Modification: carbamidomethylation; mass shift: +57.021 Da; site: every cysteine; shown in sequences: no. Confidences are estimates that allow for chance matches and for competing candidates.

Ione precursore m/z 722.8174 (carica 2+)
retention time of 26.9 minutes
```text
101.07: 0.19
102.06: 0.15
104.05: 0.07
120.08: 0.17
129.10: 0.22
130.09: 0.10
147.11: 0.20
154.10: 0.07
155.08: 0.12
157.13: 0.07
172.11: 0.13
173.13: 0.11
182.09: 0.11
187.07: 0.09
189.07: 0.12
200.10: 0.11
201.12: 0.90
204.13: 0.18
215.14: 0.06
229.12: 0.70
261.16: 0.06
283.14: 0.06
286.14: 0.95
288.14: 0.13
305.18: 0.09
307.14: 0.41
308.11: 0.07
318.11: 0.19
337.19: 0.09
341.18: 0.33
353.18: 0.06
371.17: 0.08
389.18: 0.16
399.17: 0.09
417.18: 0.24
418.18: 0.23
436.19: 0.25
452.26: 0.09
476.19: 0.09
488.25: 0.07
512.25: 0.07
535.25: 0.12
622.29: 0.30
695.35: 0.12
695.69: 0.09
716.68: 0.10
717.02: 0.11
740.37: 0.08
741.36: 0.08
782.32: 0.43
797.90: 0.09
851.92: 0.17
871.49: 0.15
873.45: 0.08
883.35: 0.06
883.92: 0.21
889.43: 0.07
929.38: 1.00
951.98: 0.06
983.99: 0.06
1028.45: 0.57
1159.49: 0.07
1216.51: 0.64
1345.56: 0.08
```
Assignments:
147.11  y1 +K
307.14  y2 +C
436.19  y3 +E
535.25  y4 +V
622.29  y5 +S
782.32  y6 +C
929.38  y7 +F
1028.45  y8 +V
1159.49  y9 +M
1216.51  y10 +G
1345.56  y11 +E
229.12  b2 +VE
286.14  b3 +G
417.18  b4 +M
129.10  y1-18
130.09  y1-17
418.18  y3-18
399.17  b4-18
201.12  a2
389.18  a4
187.07  internal-EG
189.07  internal-GM
288.14  internal-GMV
308.11  internal-FC
318.11  internal-EGM
102.06  immonium E
104.05  immonium M
120.08  immonium F
Assignment: VEGMVFCSVECK (prob. 99%)
Mods: only the fixed ones; Formula: C60H97N15O20S3; Monoisotopic mass: 1443.6196 Da; Precursor error: +0.4 ppm; Bonds covered: 11 of 11; Species: Homo sapiens; Neutral mass: 1443.620 Da

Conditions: Species: Homo sapiens. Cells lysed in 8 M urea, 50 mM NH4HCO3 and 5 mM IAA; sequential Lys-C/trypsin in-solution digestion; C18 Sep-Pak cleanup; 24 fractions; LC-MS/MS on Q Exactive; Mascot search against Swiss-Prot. Fragmentation by HCD.